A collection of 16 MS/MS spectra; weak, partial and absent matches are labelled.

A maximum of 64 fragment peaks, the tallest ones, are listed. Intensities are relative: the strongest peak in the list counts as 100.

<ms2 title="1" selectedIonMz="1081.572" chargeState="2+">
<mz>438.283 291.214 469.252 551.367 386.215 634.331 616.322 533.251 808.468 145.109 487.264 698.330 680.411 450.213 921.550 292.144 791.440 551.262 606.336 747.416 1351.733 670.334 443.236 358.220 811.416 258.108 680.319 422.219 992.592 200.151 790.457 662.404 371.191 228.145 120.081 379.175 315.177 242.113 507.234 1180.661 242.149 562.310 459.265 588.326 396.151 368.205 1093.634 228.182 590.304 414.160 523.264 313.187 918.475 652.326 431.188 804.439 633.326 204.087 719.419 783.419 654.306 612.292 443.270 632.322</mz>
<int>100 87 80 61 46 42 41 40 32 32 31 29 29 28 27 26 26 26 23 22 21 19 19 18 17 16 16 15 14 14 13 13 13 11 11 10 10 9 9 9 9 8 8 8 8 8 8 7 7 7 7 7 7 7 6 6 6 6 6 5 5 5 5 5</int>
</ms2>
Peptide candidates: {"[iTRAQ4plex]-M[Oxidation]SATFIGNSTAIQELFK[iTRAQ4plex]": 0.55, "[iTRAQ4plex]-M[Oxidation]ASTFIGNSTAIQELFK[iTRAQ4plex]": 0.30}
The fragments do not clearly separate these candidates.
Peak annotations, taking the likeliest candidate: 438.283 is y2; 291.214 is y1; 551.367 is y3; 386.215 is b3-CH4SO; 634.331 is b5-CH4SO; 533.251 is b4-H2O; 808.468 is y5; 145.109 is intact tag; 487.264 is b4-CH4SO; 698.330 is b5; 680.411 is y4; 450.213 is b3; 921.550 is y6; 292.144 is b1; 791.440 is y5-NH3; 551.262 is b4; 747.416 is b6-CH4SO; 1351.733 is y11; 670.334 is a5; 811.416 is b6; 258.108 is int. QE; 680.319 is b5-H2O; 422.219 is a3; 992.592 is y7; 790.457 is y5-H2O; 662.404 is y4-H2O; 371.191 is int. IQE; 120.081 is immonium F; 379.175 is b2; 315.177 is b2-CH4SO; 1180.661 is y9; 242.149 is int. IQ; 1093.634 is y8; 523.264 is a4; 313.187 is int. AIQ; 918.475 is b8-CH4SO; 804.439 is b7-CH4SO; 783.419 is a6

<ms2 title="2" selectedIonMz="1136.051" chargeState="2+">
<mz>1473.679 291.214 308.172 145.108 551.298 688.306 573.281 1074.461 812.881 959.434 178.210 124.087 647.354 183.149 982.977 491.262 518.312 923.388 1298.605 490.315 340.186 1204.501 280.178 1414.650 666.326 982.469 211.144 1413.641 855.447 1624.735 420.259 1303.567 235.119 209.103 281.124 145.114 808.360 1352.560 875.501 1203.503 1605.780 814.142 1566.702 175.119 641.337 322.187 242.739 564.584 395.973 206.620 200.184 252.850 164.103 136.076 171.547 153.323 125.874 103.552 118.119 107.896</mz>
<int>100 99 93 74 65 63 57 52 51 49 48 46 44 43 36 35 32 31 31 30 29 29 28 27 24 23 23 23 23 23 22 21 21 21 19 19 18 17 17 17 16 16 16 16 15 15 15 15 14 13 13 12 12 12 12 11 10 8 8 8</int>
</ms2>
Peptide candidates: {"[iTRAQ4plex]-YPIEHGIITNWDDMEK[iTRAQ4plex] with a sodium ion in place of a proton (+21.982 Da); the site is not settled": 0.90}
Peak annotations: 291.214 is y1; 308.172 is b1; 145.108 is intact tag; 551.298 is y3; 812.881 is y12++; 647.354 is b4; 982.977 is y15++ M+1; 518.312 is b3; 490.315 is a3; 340.186 is int. PIE; 1204.501 is y8; 280.178 is a1; 1414.650 is y10-NH3 M+1; 666.326 is y4; 982.469 is y15++; 1413.641 is y10-NH3; 1624.735 is y12; 420.259 is y2; 1605.780 is b12; 136.076 is immonium Y

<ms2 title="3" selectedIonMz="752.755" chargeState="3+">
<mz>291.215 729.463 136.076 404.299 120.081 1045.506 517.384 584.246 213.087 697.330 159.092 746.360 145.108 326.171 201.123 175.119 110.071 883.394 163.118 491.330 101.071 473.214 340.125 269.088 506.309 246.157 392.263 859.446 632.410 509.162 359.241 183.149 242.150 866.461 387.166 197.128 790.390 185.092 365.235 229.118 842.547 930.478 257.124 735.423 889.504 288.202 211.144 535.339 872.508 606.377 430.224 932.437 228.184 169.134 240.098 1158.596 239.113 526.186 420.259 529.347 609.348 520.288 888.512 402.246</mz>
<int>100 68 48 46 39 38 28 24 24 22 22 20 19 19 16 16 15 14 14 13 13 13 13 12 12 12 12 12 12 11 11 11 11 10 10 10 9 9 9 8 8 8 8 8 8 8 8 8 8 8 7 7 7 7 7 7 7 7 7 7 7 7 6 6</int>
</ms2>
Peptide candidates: {"[iTRAQ4plex]-Q[Ammonia-loss]FQSQLADLQQLPDILK[iTRAQ4plex]": 0.30, "[iTRAQ4plex]-QFQ[Ammonia-loss]SQLADLQQLPDILK[iTRAQ4plex]": 0.20, "[iTRAQ4plex]-QFQSQ[Ammonia-loss]LADLQQLPDILK[iTRAQ4plex]": 0.20, "other": 0.30}
The peaks do not settle the modification site.
Peak annotations, taking the likeliest candidate: 291.215 is y1; 729.463 is y5; 404.299 is y2; 120.081 is immonium F; 1045.506 is b8; 517.384 is y3; 213.087 is int. PD; 746.360 is b5; 145.108 is intact tag; 326.171 is int. LPD; 201.123 is int. DL-CO; 101.071 is immonium Q; 859.446 is b6; 632.410 is y4; 183.149 is int. LP-CO; 242.150 is int. QL; 185.092 is int. PD-CO; 365.235 is y5++; 229.118 is int. DL; 842.547 is y6; 930.478 is b7; 257.124 is int. QQ; 211.144 is int. LP; 606.377 is y9++; 1158.596 is b9

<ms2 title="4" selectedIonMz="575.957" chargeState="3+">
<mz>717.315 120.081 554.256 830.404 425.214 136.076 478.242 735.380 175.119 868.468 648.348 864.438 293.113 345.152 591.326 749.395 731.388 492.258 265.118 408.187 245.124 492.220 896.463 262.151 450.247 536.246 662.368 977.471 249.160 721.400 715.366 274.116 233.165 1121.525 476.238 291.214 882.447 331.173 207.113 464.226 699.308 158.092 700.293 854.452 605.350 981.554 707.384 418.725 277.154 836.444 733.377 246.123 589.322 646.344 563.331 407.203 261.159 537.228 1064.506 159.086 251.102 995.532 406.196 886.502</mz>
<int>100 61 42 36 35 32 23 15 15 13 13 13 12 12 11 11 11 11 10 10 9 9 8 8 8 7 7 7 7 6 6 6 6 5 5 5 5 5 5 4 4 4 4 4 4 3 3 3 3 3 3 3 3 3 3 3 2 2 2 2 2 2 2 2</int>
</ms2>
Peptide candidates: no confident match

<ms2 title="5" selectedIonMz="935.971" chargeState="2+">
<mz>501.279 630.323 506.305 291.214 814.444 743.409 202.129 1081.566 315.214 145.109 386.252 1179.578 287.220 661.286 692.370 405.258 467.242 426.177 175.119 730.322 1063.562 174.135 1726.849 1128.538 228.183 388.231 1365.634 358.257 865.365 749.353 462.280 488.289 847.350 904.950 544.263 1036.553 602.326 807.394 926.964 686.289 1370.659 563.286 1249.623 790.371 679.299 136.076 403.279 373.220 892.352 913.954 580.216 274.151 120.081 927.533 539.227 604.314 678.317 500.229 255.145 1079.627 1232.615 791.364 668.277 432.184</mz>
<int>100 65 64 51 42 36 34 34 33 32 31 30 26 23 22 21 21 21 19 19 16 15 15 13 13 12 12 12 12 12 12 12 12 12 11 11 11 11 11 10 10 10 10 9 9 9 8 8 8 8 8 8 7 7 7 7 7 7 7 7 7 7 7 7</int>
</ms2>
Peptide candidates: {"[iTRAQ4plex]-GLADELALVDADTNK[iTRAQ4plex] and a calcium ion in place of two protons (+37.947 Da), position not fixed by the fragments": 0.90}
Peak annotations: 501.279 is b4; 630.323 is b5; 506.305 is y3; 291.214 is y1; 814.444 is b7; 743.409 is b6; 202.129 is b1; 315.214 is b2; 145.109 is intact tag; 386.252 is b3; 1179.578 is b10; 287.220 is a2; 692.370 is y5; 405.258 is y2; 174.135 is a1; 1128.538 is y9; 388.231 is y2-NH3; 1365.634 is b12; 358.257 is a3; 488.289 is y3-H2O; 602.326 is a5; 926.964 is precursor-H2O++; 1370.659 is y11; 927.533 is b8

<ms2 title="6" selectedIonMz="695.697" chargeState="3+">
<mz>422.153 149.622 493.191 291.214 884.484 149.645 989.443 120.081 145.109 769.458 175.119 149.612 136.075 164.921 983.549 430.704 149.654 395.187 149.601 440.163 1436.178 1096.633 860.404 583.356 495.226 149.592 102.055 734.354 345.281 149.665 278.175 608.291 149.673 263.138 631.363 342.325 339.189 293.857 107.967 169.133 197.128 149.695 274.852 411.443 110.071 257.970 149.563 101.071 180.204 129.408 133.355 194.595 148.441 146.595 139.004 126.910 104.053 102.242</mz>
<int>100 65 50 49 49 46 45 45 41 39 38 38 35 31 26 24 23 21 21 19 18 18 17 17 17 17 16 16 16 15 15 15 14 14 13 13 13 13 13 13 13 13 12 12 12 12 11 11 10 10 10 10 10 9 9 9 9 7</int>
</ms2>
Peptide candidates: {"[iTRAQ4plex]-GHYTEGAELVDSVLD[Dehydrated]VVR": 0.80, "other": 0.20}
Peak annotations: 884.484 is y8; 989.443 is b8; 145.109 is intact tag; 769.458 is y7; 175.119 is y1; 136.075 is immonium Y; 983.549 is y9; 430.704 is b7++; 395.187 is b6++; 1096.633 is y10; 860.404 is b7; 583.356 is y5; 495.226 is b8++; 102.055 is immonium E; 339.189 is b2; 110.071 is immonium H

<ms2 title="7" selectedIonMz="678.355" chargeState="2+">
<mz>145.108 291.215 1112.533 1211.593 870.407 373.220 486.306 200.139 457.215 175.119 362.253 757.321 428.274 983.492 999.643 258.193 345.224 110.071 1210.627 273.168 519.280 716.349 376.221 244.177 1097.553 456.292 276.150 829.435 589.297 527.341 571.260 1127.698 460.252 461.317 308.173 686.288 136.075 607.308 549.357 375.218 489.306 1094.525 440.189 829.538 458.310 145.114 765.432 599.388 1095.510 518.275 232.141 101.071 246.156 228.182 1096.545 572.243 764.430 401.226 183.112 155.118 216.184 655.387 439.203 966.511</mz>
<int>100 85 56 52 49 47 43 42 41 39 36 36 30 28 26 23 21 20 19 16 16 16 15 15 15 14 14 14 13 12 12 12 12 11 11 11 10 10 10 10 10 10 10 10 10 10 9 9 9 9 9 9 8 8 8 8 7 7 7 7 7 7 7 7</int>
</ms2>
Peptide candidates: {"[iTRAQ4plex]-VEIIANDQGN[Ammonia-loss]R": 0.50, "[iTRAQ4plex]-VEIIANDQ[Ammonia-loss]GNR": 0.25, "other": 0.25}
The peaks do not settle the modification site.
Peak annotations, taking the likeliest candidate: 145.108 is intact tag; 1112.533 is y10; 870.407 is y8; 373.220 is b2; 486.306 is b3; 457.215 is y4; 175.119 is y1; 757.321 is y7; 983.492 is y9; 345.224 is a2; 244.177 is b1; 686.288 is y6; 1094.525 is y10-H2O; 440.189 is y4-NH3; 458.310 is a3; 599.388 is b4; 1095.510 is y10-NH3; 101.071 is immonium Q; 572.243 is y5; 216.184 is a1; 439.203 is y4-H2O

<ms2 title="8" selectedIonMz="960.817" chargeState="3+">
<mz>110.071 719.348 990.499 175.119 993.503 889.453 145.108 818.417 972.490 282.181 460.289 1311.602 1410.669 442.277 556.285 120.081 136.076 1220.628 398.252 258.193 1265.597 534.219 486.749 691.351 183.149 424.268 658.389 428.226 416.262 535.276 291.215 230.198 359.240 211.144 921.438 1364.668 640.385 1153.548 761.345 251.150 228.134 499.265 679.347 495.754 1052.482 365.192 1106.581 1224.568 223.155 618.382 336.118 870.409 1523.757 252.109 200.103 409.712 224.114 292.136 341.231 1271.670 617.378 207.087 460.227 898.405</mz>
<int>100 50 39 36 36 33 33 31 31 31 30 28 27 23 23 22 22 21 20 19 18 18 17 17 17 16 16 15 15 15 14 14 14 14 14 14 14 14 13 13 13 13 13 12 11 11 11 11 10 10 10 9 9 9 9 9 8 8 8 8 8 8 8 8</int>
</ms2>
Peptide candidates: {"[iTRAQ4plex]-LTTPTYGDLNHLVSATMS[Formyl]GVTTC[Carbamidomethyl]LR": 0.50, "[iTRAQ4plex]-LTTPTYGDLNHLVSATMSGVT[Formyl]TC[Carbamidomethyl]LR": 0.20, "[iTRAQ4plex]-LTTPTYGDLNHLVSATMSGVTT[Formyl]C[Carbamidomethyl]LR": 0.20}
The peaks do not settle the modification site.
Peak annotations, taking the likeliest candidate: 110.071 is immonium H; 175.119 is y1; 993.503 is b8; 145.108 is intact tag; 460.289 is b3; 1311.602 is y12; 1410.669 is y13; 442.277 is b3-H2O; 136.076 is immonium Y; 1220.628 is b10; 258.193 is b1; 534.219 is int. PTYGD; 658.389 is b5; 230.198 is a1; 359.240 is b2; 921.438 is y8; 251.150 is int. HL; 228.134 is int. LN; 679.347 is b11++; 1052.482 is y9; 365.192 is int. LNH; 1106.581 is b9; 1224.568 is y11; 223.155 is int. HL-CO; 336.118 is int. YGD; 1523.757 is y14; 252.109 is int. NH; 224.114 is int. NH-CO; 341.231 is b2-H2O

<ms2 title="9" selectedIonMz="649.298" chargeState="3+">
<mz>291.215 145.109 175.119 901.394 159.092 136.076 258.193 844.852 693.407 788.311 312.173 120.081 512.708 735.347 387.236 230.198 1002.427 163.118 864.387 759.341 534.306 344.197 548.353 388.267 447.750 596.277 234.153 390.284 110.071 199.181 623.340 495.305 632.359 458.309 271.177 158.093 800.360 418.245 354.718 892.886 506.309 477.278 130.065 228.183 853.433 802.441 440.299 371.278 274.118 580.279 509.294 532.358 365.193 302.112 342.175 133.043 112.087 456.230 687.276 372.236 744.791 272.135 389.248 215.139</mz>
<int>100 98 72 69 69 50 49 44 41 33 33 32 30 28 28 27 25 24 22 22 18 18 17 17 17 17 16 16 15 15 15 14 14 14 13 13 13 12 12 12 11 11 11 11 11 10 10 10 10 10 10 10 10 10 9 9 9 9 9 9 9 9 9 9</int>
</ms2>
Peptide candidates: {"[iTRAQ4plex]-LISWYDNEYGYSNR and a sodium ion in place of a proton (+21.982 Da), position not fixed by the fragments": 0.90}
Peak annotations: 145.109 is intact tag; 175.119 is y1; 159.092 is immonium W; 136.076 is immonium Y; 258.193 is b1; 844.852 is y13++; 788.311 is y12++; 230.198 is a1; 1002.427 is y8; 759.341 is y6; 596.277 is y5; 458.309 is b3; 158.093 is y1-NH3; 440.299 is b3-H2O; 371.278 is b2; 112.087 is immonium R-NH3; 744.791 is y11++; 272.135 is y2-NH3

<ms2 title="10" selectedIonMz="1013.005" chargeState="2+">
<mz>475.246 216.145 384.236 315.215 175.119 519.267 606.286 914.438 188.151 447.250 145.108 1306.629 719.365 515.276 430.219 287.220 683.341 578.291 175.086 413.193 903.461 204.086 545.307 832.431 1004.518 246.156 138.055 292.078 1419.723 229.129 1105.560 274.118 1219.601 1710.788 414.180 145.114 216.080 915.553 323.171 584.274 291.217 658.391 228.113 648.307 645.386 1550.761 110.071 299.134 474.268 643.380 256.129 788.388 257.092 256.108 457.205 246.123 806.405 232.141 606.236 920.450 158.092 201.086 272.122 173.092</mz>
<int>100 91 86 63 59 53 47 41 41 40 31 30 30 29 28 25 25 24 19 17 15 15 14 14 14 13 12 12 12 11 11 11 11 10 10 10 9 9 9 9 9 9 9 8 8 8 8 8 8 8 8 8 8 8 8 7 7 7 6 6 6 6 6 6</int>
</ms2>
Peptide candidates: {"[iTRAQ4plex]-AVC[Carbamidomethyl]MLSNTTAIAEAW[Oxidation]AR": 0.75, "other": 0.25}
Peak annotations: 475.246 is b3; 216.145 is b1; 315.215 is b2; 175.119 is y1; 519.267 is y4; 606.286 is b4; 188.151 is a1; 447.250 is a3; 145.108 is intact tag; 1306.629 is y12; 719.365 is b5; 430.219 is y3-H2O; 287.220 is a2; 578.291 is a4; 903.461 is y8; 832.431 is y7; 1004.518 is y9; 246.156 is y2; 292.078 is int. C[Carbamidomethyl]M; 1419.723 is y13; 229.129 is y2-NH3; 1105.560 is y10; 274.118 is int. AW[Oxidation]; 1219.601 is y11; 1710.788 is y15; 648.307 is y5; 1550.761 is y14; 788.388 is b6-H2O; 246.123 is int. AW[Oxidation]-CO; 806.405 is b6; 920.450 is b7; 158.092 is y1-NH3; 201.086 is int. AE; 272.122 is int. AEA; 173.092 is int. TA

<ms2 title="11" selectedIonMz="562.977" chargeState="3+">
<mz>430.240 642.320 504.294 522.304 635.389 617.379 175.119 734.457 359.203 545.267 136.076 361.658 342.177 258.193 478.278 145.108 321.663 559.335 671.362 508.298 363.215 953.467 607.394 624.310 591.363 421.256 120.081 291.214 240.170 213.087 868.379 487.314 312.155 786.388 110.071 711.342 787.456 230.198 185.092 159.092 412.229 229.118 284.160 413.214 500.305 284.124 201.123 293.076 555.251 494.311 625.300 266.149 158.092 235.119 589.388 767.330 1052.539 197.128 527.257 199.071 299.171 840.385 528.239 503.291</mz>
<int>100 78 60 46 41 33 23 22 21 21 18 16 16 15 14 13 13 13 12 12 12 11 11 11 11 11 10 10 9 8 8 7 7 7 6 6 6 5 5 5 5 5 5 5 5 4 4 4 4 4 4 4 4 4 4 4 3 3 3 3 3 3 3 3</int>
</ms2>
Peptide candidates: {"[iTRAQ4plex]-LYTLVLT[Dehydrated]DPDAPSR": 0.45, "[iTRAQ4plex]-LYTLVLTD[Dehydrated]PDAPSR": 0.40}
The peaks do not settle the modification site.
Organism: Mus musculus
Peak annotations, taking the likeliest candidate: 430.240 is y4; 642.320 is y6; 504.294 is b3-H2O; 522.304 is b3; 635.389 is b4; 617.379 is b4-H2O; 175.119 is y1; 734.457 is b5; 359.203 is y3; 545.267 is y5; 136.076 is immonium Y; 342.177 is y3-NH3; 258.193 is b1; 145.108 is intact tag; 321.663 is y6++; 953.467 is y9; 607.394 is a4; 624.310 is y6-H2O; 421.256 is b2; 213.087 is int. DP; 312.155 is int. LT[Dehydrated]D; 230.198 is a1; 185.092 is int. PS; 412.229 is y4-H2O; 413.214 is y4-NH3; 284.124 is int. PDA; 494.311 is a3; 158.092 is y1-NH3; 1052.539 is y10; 197.128 is int. LT[Dehydrated]; 527.257 is y5-H2O; 199.071 is int. T[Dehydrated]D; 840.385 is y8; 528.239 is y5-NH3

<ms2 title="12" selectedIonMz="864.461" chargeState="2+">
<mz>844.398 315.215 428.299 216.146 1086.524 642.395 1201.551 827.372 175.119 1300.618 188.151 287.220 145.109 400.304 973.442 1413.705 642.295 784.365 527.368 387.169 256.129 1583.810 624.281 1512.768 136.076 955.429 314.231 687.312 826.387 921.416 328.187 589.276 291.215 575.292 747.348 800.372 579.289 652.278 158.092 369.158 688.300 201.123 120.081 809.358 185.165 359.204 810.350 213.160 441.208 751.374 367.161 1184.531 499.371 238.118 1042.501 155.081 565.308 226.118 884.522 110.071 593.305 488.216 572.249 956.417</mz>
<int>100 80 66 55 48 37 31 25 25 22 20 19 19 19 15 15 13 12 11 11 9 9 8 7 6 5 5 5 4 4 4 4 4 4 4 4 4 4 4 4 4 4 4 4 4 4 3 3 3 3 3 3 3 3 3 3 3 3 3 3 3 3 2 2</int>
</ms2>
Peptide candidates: {"[iTRAQ4plex]-AVLVDLEPGTMD[Dehydrated]SVR": 0.45, "[iTRAQ4plex]-AVLVDLEPGTMDS[Dehydrated]VR": 0.40}
The peaks do not settle the modification site.
Peak annotations, taking the likeliest candidate: 844.398 is y8; 315.215 is b2; 428.299 is b3; 216.146 is b1; 1086.524 is y10; 642.395 is b5; 1201.551 is y11; 827.372 is y8-NH3; 175.119 is y1; 1300.618 is y12; 188.151 is a1; 287.220 is a2; 145.109 is intact tag; 400.304 is a3; 973.442 is y9; 1413.705 is y13; 642.295 is y12-NH3++; 527.368 is b4; 387.169 is int. PGTM; 256.129 is int. PGT; 1512.768 is y14; 955.429 is y9-H2O; 826.387 is y8-H2O; 328.187 is int. LVD; 589.276 is y5; 747.348 is y7; 158.092 is y1-NH3; 185.165 is int. VL-CO; 213.160 is int. VL; 441.208 is y4-NH3; 1184.531 is y11-NH3; 499.371 is a4; 238.118 is int. PGT-H2O; 155.081 is int. PG; 884.522 is b7; 572.249 is y5-NH3; 956.417 is y9-NH3

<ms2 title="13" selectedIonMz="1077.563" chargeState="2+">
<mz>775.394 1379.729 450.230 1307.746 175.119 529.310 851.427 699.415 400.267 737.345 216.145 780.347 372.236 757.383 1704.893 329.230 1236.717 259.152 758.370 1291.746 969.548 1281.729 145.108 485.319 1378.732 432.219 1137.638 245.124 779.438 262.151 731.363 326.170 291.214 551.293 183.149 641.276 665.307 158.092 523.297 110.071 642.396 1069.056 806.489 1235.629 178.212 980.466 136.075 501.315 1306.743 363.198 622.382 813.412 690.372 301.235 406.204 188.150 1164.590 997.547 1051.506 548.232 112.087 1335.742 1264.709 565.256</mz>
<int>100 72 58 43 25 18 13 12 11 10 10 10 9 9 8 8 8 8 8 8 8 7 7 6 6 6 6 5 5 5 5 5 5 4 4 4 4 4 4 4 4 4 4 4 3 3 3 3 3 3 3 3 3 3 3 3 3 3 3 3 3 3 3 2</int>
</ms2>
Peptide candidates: unassigned

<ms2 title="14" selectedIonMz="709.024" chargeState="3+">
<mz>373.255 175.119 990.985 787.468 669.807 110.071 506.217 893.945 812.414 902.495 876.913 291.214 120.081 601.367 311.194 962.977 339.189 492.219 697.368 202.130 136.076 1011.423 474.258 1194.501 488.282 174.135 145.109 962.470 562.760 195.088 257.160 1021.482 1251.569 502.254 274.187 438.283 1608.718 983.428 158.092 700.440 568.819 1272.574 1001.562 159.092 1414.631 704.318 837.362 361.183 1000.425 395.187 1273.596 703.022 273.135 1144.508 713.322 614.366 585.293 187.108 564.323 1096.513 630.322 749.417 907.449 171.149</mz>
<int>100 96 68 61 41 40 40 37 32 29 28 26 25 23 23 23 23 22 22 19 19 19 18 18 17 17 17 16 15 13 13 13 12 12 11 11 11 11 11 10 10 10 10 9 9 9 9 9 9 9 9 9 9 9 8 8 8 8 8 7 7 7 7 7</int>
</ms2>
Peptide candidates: {"[iTRAQ4plex]-GHYTEGAELVDSVLDVVR with a sodium ion in place of a proton (+21.982 Da) (unlocalised)": 0.90}
Peak annotations: 373.255 is y3; 175.119 is y1; 787.468 is y7; 669.807 is b11++; 110.071 is immonium H; 506.217 is b8++; 893.945 is y16++; 812.414 is y15++; 902.495 is y8; 876.913 is b15++; 601.367 is y5; 311.194 is a2; 962.977 is y17++ M+1; 339.189 is b2; 697.368 is y13++; 202.130 is b1; 136.076 is immonium Y; 1011.423 is b8; 474.258 is a3; 488.282 is y4; 174.135 is a1; 145.109 is intact tag; 962.470 is y17++; 562.760 is b9++; 257.160 is y2-NH3; 502.254 is b3; 274.187 is y2; 983.428 is a8; 158.092 is y1-NH3; 700.440 is y6; 1001.562 is y9; 704.318 is b12-H2O++; 395.187 is b6++; 703.022 is precursor-H2O+++; 713.322 is b12++; 585.293 is b4-H2O; 187.108 is int. SV

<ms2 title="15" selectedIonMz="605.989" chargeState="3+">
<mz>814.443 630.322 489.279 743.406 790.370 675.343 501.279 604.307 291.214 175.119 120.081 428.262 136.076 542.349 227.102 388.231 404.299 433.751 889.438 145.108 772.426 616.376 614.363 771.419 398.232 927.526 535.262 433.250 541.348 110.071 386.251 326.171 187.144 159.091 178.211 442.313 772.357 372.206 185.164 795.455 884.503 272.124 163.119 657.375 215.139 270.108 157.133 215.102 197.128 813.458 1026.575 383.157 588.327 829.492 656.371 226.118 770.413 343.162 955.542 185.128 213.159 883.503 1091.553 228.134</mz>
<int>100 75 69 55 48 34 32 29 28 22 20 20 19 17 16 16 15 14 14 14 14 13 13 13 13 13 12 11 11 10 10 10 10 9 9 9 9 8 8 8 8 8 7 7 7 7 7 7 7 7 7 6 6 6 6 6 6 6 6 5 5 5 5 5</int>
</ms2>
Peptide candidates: {"[iTRAQ4plex]-GLADELALVDADTN[Ammonia-loss]K[iTRAQ4plex]": 0.75, "other": 0.25}
Peak annotations: 814.443 is b7; 630.322 is b5; 489.279 is y3; 743.406 is b6; 790.370 is y6; 675.343 is y5; 501.279 is b4; 604.307 is y4; 291.214 is y1; 388.231 is y2; 889.438 is y7; 145.108 is intact tag; 927.526 is b8; 386.251 is b3; 772.357 is y6-H2O; 185.164 is int. LV-CO; 157.133 is int. LA-CO; 215.102 is int. VD; 185.128 is int. LA; 213.159 is int. LV

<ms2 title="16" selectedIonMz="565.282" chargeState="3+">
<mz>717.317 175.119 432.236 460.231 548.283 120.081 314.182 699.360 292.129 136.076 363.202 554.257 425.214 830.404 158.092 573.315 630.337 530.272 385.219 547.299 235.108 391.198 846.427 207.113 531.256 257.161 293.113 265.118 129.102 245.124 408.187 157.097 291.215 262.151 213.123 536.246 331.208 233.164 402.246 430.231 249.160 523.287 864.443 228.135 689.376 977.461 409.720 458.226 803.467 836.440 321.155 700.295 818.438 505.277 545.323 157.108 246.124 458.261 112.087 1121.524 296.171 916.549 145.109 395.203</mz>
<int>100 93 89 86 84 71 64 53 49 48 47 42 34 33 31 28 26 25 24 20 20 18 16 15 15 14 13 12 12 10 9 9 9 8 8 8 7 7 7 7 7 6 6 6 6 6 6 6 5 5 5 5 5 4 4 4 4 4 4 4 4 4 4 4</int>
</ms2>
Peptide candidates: {"[iTRAQ4plex]-D[Dehydrated]AFLGSFLYEYSR": 0.85, "other": 0.15}
Intensity explained: 67%
Organism: Bos taurus
Residues the ladder does not order: D1-F3, S6-F7
Peak annotations: 717.317 is y5; 175.119 is y1; 432.236 is a3; 460.231 is b3; 120.081 is immonium F; 699.360 is b6-H2O; 292.129 is int. GSF; 136.076 is immonium Y; 554.257 is y4; 425.214 is y3; 830.404 is y6; 158.092 is y1-NH3; 573.315 is b4; 630.337 is b5; 235.108 is int. SF; 846.427 is b7-H2O; 207.113 is int. SF-CO; 293.113 is int. YE; 265.118 is int. YE-CO; 245.124 is y2-NH3; 408.187 is y3-NH3; 262.151 is y2; 536.246 is y4-H2O; 864.443 is b7; 836.440 is a7; 700.295 is y5-NH3; 545.323 is a4; 157.108 is y1-H2O; 112.087 is immonium R-NH3; 1121.524 is y9; 145.109 is intact tag

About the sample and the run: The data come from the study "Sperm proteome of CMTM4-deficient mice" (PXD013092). The sample comes from Mus musculus. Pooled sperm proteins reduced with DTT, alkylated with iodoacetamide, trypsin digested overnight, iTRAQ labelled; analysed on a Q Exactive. Sample conditions: material: sperm; itraq mix: Cmtm4 knockout and wild type. The protease here was trypsin. MS/MS acquired on Q Exactive.